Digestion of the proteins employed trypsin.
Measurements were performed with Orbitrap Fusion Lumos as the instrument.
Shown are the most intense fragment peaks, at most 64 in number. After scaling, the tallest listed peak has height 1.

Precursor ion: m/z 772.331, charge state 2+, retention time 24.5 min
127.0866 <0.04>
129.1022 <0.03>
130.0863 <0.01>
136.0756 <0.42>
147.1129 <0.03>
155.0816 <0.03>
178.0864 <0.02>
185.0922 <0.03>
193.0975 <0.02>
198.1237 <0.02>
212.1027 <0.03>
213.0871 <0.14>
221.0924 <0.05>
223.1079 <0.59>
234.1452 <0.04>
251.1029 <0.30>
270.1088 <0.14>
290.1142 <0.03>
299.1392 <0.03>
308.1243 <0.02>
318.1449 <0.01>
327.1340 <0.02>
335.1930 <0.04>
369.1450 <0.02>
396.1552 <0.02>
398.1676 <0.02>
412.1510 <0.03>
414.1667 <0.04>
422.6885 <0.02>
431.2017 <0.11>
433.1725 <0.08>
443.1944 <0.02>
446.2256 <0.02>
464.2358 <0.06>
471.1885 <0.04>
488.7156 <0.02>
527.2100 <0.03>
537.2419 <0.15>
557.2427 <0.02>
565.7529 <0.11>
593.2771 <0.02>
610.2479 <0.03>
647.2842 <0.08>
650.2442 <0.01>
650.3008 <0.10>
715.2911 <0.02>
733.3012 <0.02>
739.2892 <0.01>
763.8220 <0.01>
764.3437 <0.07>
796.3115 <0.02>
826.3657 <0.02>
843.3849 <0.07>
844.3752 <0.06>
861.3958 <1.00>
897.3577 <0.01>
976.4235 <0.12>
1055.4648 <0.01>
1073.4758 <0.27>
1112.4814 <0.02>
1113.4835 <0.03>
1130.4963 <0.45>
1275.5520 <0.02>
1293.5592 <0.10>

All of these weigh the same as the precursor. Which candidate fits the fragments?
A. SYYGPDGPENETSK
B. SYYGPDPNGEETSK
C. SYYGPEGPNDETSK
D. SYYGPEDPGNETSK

B = SYYGPDPNGEETSK. Matches (b and y ions) = 17 for A, 20 for B, 15 for C and 15 for D.

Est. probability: 0.99
Ions assigned: 127.0866 = int(GP-CO) | 129.1022 = y1-H2O | 130.0863 = y1-NH3 | 136.0756 = immonium Y | 147.1129 = y1 | 155.0816 = int(GP) | 185.0922 = int(PD-CO) | 193.0975 = int(YG-CO) | 212.1027 = int(PN) | 213.0871 = int(PD) | 221.0924 = int(YG) | 223.1079 = a2 | 234.1452 = y2 | 251.1029 = b2 | 270.1088 = int(GPD) | 299.1392 = int(YY-CO) | 318.1449 = int(YGP) | 327.1340 = int(YY) | 335.1930 = y3 | 396.1552 = b3-H2O | 398.1676 = int(PNGE) | 414.1667 = b3 | 422.6885 = y8-NH3^2 | 431.2017 = y8^2 | 433.1725 = int(YGPD) | 443.1944 = a4 | 446.2256 = y4-H2O | 464.2358 = y4 | 471.1885 = b4 | 488.7156 = y9^2 | 527.2100 = int(PNGEE) | 537.2419 = y10^2 | 557.2427 = y11-NH3^2 | 565.7529 = y11^2 | 593.2771 = y5 | 610.2479 = int(PDPNGE) | 647.2842 = y12^2 | 650.3008 = y6 | 763.8220 = p-NH3^2 | 764.3437 = y7 | 843.3849 = y8-H2O | 844.3752 = y8-NH3 | 861.3958 = y8 | 976.4235 = y9 | 1055.4648 = y10-H2O | 1073.4758 = y10 | 1112.4814 = y11-H2O | 1113.4835 = y11-H2O+i | 1130.4963 = y11 | 1275.5520 = y12-H2O | 1293.5592 = y12